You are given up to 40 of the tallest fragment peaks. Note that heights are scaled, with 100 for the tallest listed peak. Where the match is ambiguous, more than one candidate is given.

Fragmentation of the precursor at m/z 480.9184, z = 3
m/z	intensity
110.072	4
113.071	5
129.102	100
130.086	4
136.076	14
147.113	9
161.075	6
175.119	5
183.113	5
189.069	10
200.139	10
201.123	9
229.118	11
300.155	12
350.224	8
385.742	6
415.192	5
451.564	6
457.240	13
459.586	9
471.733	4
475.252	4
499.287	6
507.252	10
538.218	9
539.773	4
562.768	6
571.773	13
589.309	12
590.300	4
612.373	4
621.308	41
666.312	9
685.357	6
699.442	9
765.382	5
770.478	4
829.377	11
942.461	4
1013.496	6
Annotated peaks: y1 +K 147.113, y4 +DM[Oxidation]E 538.218, y5 +K 666.312, y6 +Y 829.377, y6++ 415.192, y7 +I 942.461, y7++ 471.733, y8 +A 1013.496, y8++ 507.252, y9++ +E 571.773, y10++ +V 621.308, y11++ +K 685.357, y11+++ 457.240, b2 +AK 200.139, b5 +VEA 499.287, b6 +I 612.373, y1-H2O 129.102, y1-NH3 130.086, y6-CH4SO 765.382, y8-CH4SO++ 475.252, y9-CH4SO++ 539.773, y9-H2O++ 562.768, y10-CH4SO++ 589.309, b2-NH3 183.113, parent-CH4SO+++ 459.586, int(VE-CO) 201.123, int(VE) 229.118, int(VEA) 300.155, imm(Y) 136.076
Sequence: AKVEAIYKDM[Oxidation]EK (99%)
Mods: oxidation on M10
Molecular formula: C63H105N15O21S
Intensity explained: 84%
Bonds covered: 9 of 11
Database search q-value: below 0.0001
From protein: Drosophila dodeca-satellite protein 1 (Dp1, Q9U982)
Residues: 300-311
Neutral mass: 1439.733 Da
Residues the ladder does not order: D9-E11

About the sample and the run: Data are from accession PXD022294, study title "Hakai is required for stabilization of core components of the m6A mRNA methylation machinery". Sample origin: Drosophila melanogaster. The enzyme used for digestion was trypsin. Fragmentation: HCD; instrument: Q Exactive Plus.